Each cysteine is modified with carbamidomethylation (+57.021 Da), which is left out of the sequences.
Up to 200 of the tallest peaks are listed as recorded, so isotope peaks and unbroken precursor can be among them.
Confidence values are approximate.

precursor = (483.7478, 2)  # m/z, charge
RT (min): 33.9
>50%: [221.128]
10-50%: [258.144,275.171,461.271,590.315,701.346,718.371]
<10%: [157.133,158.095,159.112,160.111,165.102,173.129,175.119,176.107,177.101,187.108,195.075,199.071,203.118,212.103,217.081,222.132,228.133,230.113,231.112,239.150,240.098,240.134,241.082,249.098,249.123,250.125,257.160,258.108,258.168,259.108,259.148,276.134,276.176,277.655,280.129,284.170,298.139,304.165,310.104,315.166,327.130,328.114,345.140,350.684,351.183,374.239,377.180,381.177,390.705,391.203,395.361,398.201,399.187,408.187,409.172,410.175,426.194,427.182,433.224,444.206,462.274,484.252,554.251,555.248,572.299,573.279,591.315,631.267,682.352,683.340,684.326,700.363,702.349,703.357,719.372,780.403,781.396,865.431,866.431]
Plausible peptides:
  TFQESVQK 0.99
Formula: C42H67N11O15
Calculated monoisotopic mass: 965.4818 Da
Precursor mass error: -0.8 ppm
Share of listed intensity explained: 78%
Bonds covered: 6 of 7
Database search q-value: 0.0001
Protein's organism: Pseudomonas aeruginosa
Precursor neutral mass: 965.481 Da
Identified fragments:
275.17: y2
374.24: y3
461.27: y4
590.32: y5
718.37: y6
865.43: y7
433.22: y7^2
249.12: b2
377.18: b3
257.16: y2-H2O
258.14: y2-NH3
572.30: y5-H2O
700.36: y6-H2O
701.35: y6-NH3
350.68: y6-H2O^2
231.11: b2-H2O
221.13: a2
159.11: int. SV-CO
187.11: int. SV
199.07: int. ES-H2O
217.08: int. ES
228.13: int. VQ
230.11: int. QE-CO
240.10: int. QE-H2O
258.11: int. QE
276.13: int. FQ
315.17: int. SVQ
327.13: int. QES-H2O
345.14: int. QES
444.21: int. QESV
222.13: a2 13C
250.13: b2 13C
259.15: y2-NH3 13C
276.18: y2 13C
351.18: y6-H2O^2 13C
462.27: y4 13C
591.32: y5 13C
702.35: y6-NH3 13C
703.36: y6-NH3 13C2
719.37: y6 13C
866.43: y7 13C

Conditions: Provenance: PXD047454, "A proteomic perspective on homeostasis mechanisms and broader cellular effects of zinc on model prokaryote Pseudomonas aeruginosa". Organism of origin: Pseudomonas aeruginosa PAO1. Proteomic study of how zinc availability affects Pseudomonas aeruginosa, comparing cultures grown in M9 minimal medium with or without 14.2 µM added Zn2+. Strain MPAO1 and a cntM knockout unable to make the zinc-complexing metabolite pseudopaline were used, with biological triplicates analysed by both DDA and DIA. Recorded for this sample: material: cells; medium: M9 minimal medium; time: 16 h (mid-log phase). enzyme=trypsin. Source instrument: Q Exactive.